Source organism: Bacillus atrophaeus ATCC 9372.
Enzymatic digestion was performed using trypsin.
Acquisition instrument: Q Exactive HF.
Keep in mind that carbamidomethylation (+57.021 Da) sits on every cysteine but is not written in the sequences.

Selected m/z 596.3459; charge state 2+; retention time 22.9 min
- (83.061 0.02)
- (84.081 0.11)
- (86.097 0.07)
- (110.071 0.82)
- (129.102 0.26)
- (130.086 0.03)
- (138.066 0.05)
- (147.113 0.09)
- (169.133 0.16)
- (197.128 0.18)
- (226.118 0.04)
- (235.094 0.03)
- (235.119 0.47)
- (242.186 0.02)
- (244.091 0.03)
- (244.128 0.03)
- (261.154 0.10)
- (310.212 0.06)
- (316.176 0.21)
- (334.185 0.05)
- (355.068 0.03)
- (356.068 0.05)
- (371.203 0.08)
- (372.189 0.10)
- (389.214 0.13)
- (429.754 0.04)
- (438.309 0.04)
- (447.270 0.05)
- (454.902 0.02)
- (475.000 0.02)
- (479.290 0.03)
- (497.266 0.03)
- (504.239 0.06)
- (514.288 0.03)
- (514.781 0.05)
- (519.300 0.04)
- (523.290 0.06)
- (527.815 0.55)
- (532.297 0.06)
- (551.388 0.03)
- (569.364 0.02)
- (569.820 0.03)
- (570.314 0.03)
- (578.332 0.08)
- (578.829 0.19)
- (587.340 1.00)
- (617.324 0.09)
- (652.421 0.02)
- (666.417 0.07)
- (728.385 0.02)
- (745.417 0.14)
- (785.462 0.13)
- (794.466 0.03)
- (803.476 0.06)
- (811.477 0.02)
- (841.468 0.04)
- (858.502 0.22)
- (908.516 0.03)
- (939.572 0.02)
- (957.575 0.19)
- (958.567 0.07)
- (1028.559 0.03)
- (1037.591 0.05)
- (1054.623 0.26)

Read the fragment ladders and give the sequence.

For precursor m/z 596.3459 and charge 2+: neutral mass 1190.677 Da.

y-ion ladder, read starting at the C-terminus, from H2O plus a proton (19.018):
y1 147.113: +128.095 = K
y2 261.154: +114.041 = N
y3 389.214: +128.060 = Q
y4 504.239: +115.025 = D
y5 617.324: +113.085 = L/I
y6 745.417: +128.093 = K
y7 858.502: +113.085 = L/I
y8 957.575: +99.073 = V
y9 1054.623: +97.048 = P
The whole peptide (MH+) lies 137.06 above the last y ion, matching H

Start at 1.007 (a proton) and follow the b series from the N-terminus:
b2 235.119: +234.112 = maybe A + Y, or F + S, or H + P; order not shown
b3 334.185: +99.066 = V
b4 447.270: +113.085 = L/I
b? 803.476: +356.206 = a gap (residues unknown)
Spacing between the final b ion and MH+ minus water: 370.20 = a gap (residues unknown)

The sequence assigned to this spectrum is HPVIKIDQNK, and its computed mass is 1190.677 Da. Note that the steps do not separate L from I.

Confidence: firm, 99%
Ion assignments: immonium K-NH3 at 84.081, immonium L/I at 86.097, immonium H at 110.071, y1-H2O at 129.102, y1-NH3 at 130.086, y1 at 147.113, PV-CO internal at 169.133, PV internal at 197.128, b2 at 235.119, IK internal at 242.186, DQ internal at 244.091, y2-NH3 at 244.128, y2 at 261.154, PVI internal at 310.212, b3-H2O at 316.176, b3 at 334.185, y3-H2O at 371.203, y3-NH3 at 372.189, y3 at 389.214, y7^2 at 429.754, PVIK internal at 438.309, b4 at 447.270, y8^2 at 479.290, y4 at 504.239, b9-H2O^2 at 514.288, b9-NH3^2 at 514.781, y9-NH3^2 at 519.300, b9^2 at 523.290, y9^2 at 527.815, PVIKI internal at 551.388, precursor-H2O^2 at 587.340, y5 at 617.324, PVIKID internal at 666.417, y6-NH3 at 728.385, y6 at 745.417, b7-H2O at 785.462, b7 at 803.476, y7-NH3 at 841.468, y7 at 858.502, y8 at 957.575, b9-NH3 at 1028.559, y9-NH3 at 1037.591, y9 at 1054.623